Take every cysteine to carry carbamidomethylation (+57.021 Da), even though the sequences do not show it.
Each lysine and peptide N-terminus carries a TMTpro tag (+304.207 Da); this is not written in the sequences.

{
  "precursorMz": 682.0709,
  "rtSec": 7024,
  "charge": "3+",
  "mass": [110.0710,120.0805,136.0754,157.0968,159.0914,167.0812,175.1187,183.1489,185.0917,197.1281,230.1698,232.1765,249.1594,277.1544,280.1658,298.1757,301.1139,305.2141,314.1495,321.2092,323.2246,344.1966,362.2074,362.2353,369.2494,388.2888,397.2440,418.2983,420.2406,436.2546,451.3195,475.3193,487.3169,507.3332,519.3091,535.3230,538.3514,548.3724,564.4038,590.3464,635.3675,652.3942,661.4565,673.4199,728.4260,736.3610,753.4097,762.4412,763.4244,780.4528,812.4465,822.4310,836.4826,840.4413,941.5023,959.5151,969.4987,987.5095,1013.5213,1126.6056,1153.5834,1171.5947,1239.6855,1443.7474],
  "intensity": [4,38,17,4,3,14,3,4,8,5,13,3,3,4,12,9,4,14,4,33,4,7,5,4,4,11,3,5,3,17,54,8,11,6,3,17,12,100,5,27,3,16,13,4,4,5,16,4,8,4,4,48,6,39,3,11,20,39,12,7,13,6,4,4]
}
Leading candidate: GIDYSFPSLVLPK
How sure: 0.99
Modifications: only the fixed ones
Calculated mass: 2043.1902 Da
Precursor error: +0.3 ppm
Backbone bonds with an ion: 10 of 12
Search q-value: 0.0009
Protein match: MKI67 FHA domain-interacting nucleolar phosphoprotein (Nifk, Q91VE6)
Protein positions: 182-194
Observed mass: 2043.191 Da
Order taken from the database: P7-S8, L9-V10
Assigned peaks: y1 +K at 451.3195; y2 +P at 548.3724; y3 +L at 661.4565; b1 +G at 362.2353; b2 +I at 475.3193; b3 +D at 590.3464; b4 +Y at 753.4097; b5 +S at 840.4413; b6 +F at 987.5095; b8 +PS at 1171.5947; b5-H2O at 822.4310; b6-H2O at 969.4987; b8-H2O at 1153.5834; a5 at 812.4465; a6 at 959.5151; internal-PS-CO at 157.0968; internal-PS-H2O at 167.0812; internal-PS at 185.0917; internal-PSL-H2O at 280.1658; internal-PSL at 298.1757; internal-PSLV at 397.2440; imm(F) at 120.0805; imm(Y) at 136.0754; intact tag at 305.2141

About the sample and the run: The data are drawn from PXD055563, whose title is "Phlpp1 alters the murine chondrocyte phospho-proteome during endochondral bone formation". Organism of origin: Mus musculus. The sample: material: chondrocytes; extract: total protein (unenriched); fraction: 06. Protein digestion was performed with trypsin. Instrument: Orbitrap Fusion Lumos.